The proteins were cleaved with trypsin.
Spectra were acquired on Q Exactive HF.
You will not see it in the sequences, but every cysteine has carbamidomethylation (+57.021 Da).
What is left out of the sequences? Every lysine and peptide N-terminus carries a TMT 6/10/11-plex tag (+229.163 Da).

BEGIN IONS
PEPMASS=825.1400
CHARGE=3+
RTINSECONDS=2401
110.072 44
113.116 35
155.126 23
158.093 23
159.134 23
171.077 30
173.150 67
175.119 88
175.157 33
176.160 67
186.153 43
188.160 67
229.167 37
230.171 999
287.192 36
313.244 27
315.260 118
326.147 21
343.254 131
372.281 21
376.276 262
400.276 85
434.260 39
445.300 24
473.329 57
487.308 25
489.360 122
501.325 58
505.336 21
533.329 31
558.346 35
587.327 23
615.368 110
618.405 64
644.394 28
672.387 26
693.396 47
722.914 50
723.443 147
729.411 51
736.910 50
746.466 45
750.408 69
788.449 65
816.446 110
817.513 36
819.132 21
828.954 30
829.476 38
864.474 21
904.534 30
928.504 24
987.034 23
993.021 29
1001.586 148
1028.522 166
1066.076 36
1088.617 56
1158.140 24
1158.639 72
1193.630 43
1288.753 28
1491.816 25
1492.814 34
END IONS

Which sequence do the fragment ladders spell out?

A neutral mass of 2472.398 Da follows from the precursor at m/z 825.1400 with charge 3+.

For the y series, read from the C-terminus and start from water plus a proton (19.018):
y1 376.276: +357.258 = K(+229.16)
y2 489.360: +113.084 = L/I
y3 618.405: +129.045 = E
y4 746.466: +128.061 = Q
y6 904.534: +158.068 = tentatively A + S, or G + T, order unknown
y7 1001.586: +97.052 = P
y8 1088.617: +87.031 = S
Gap between the last y ion and the whole peptide (MH+): 1384.79 = a gap of unknown composition

Reading from the N-terminal end, the b series starts at a proton (1.007):
b1 343.254: +342.247 = L/I with the terminal +229.16
b2 400.276: +57.022 = G
b3 501.325: +101.049 = T
b4 558.346: +57.021 = G
b5 615.368: +57.022 = G
b6 672.387: +57.019 = G
b7 729.411: +57.024 = G
b8 816.446: +87.035 = S
b10 1028.522: +212.076 = tentatively D + P, order unknown

Between the cleavages of b 1028.522 and y 1088.617, by the precursor mass: 357.27 = K(+229.16)

These steps get as far as LGTGGGGS<212.076>KSP<158.068>QELK, leaving the gaps open. L stands for leucine or isoleucine, which have the same mass.

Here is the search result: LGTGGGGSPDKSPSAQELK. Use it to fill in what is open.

212.076: PD, 212.080 by calculation
158.068: SA, 158.069 by calculation
Calculated mass 2472.379 Da; observed 2472.398 Da.

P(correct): 0.99
Interpreted peaks: {"376.276": "y1", "489.360": "y2", "618.405": "y3", "746.466": "y4", "904.534": "y6", "1001.586": "y7", "1088.617": "y8", "723.443": "y9++", "829.476": "y11++", "987.034": "y16++", "1066.076": "y18++", "343.254": "b1", "400.276": "b2", "501.325": "b3", "558.346": "b4", "615.368": "b5", "672.387": "b6", "729.411": "b7", "816.446": "b8", "1028.522": "b10", "693.396": "b11++", "736.910": "b12++", "828.954": "b14++", "864.474": "b15++", "928.504": "b16++", "993.021": "b17++", "315.260": "a1", "372.281": "a2", "473.329": "a3", "644.394": "a6", "788.449": "a8", "819.132": "precursor-H2O+++", "445.300": "KS internal", "230.171": "tag ion"}